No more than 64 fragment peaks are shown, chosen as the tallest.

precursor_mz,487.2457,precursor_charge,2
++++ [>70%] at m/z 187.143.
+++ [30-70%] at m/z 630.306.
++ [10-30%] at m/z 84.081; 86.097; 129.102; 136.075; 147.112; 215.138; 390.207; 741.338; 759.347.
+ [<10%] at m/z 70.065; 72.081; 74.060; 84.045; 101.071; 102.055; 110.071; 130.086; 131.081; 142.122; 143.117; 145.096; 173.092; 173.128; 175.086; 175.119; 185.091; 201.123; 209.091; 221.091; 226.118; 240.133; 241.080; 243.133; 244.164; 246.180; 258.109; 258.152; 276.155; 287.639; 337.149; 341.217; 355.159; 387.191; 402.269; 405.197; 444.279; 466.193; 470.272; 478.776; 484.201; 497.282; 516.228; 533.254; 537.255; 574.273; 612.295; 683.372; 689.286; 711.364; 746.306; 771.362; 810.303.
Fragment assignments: immonium P 70.065 | a1 74.060 | immonium E-H2O 84.045 | immonium K-NH3 84.081 | immonium L/I 86.097 | immonium Q 101.071 | immonium E 102.055 | y1-H2O 129.102 | y1-NH3 130.086 | y1 147.112 | a2 187.143 | b2 215.138 | internal PQ 226.118 | internal IE 243.133 | internal QE 258.109 | y2 276.155 | internal EPQ-H2O 337.149 | internal EPQ 355.159 | y3 405.197 | internal EPQE 484.201 | y4-NH3 516.228 | y4 533.254 | y5-H2O 612.295 | y5 630.306 | y6-H2O 741.338 | y6 759.347
Call: TIEPQEEK
Estimated probability: 0.99
Modified residues: none
Chemical formula: C41H68N10O17
Monoisotopic mass: 972.4764 Da
Bonds covered: 6 of 7
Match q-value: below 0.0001
Protein: Binder of USO1 and GRH1 protein 1 (BUG1, Q12191)
Position in protein: 148-155
Organism: Saccharomyces cerevisiae

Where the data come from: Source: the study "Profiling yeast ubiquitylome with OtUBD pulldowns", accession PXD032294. Organism(s): Saccharomyces cerevisiae. Sample details: material: whole cell lysate, affinity pulldown eluate; medium: YPD; time: mid-exponential phase. Peptides were generated by digestion with trypsin. Analysis was carried out on Q Exactive.